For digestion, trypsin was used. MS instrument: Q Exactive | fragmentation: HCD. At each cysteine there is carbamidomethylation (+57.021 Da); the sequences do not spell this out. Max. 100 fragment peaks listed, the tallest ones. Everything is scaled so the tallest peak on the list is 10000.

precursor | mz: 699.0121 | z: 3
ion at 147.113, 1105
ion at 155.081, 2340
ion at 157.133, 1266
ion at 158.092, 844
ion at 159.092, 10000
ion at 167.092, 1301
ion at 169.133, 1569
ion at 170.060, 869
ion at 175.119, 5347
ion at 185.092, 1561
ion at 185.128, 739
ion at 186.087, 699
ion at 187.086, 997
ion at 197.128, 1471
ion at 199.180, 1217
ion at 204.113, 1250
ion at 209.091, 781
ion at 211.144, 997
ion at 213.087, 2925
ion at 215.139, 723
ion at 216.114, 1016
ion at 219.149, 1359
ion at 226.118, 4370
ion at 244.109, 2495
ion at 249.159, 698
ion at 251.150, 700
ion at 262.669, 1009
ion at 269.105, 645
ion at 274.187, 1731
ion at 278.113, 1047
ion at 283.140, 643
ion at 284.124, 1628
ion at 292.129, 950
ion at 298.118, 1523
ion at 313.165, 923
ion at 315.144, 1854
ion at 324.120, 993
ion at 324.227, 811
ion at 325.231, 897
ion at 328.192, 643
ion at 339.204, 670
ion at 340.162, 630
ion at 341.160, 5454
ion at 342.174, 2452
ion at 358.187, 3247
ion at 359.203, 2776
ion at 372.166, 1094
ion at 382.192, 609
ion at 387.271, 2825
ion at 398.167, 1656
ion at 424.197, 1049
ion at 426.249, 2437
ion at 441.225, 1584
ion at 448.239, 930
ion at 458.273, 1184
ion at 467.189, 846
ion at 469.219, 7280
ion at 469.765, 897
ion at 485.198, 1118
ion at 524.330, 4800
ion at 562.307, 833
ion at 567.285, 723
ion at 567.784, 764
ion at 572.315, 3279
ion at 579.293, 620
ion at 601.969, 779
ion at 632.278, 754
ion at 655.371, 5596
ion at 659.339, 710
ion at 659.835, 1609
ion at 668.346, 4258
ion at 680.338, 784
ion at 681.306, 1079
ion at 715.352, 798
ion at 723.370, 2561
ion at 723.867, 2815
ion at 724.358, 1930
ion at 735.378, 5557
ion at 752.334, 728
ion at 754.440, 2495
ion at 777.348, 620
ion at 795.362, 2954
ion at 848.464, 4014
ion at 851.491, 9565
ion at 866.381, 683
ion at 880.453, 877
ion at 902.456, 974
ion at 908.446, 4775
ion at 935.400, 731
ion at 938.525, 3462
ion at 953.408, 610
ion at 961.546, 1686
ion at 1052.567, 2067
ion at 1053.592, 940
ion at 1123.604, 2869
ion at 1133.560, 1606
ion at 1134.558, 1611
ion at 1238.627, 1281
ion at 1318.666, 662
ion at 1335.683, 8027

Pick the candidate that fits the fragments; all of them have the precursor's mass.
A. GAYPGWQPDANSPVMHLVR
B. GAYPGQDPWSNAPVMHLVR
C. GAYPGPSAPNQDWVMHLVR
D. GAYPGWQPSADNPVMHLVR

The answer is GAYPGWQPDANSPVMHLVR, option A. Compare the matched b and y ions: 21 for A, 14 for B, 10 for C and 16 for D.

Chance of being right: 99%
Assignments: int(PG) (155.081), y1-NH3 (158.092), Imm-W (159.092), int(PV-CO) (169.133), y1 (175.119), int(SP) (185.092), int(AN) (186.087), int(PV) (197.128), int(PD) (213.087), int(GW-CO) (216.114), int(QP) (226.118), int(GW) (244.109), int(HL) (251.150), y4++ (262.669), int(MH) (269.105), y2 (274.187), int(PDA) (284.124), b3 (292.129), int(WQ) (315.144), y5++ (328.192), int(PGW) (341.160), int(GWQ) (372.166), int(MHL) (382.192), y3 (387.271), int(PDAN) (398.167), y7++ (426.249), int(PGWQ) (469.219), y8++ (469.765), int(PDANS) (485.198), y4 (524.330), y10++ (562.307), y16+++ (601.969), b6 (632.278), y5 (655.371), y12-H2O++ (659.339), y12-NH3++ (659.835), y12++ (668.346), y13-H2O++ (723.370), y13-NH3++ (723.867), y6 (754.440), y7 (851.491), y16++ (902.456), y8 (938.525), y9 (1052.567), y10 (1123.604), y11 (1238.627), y12-NH3 (1318.666), y12 (1335.683)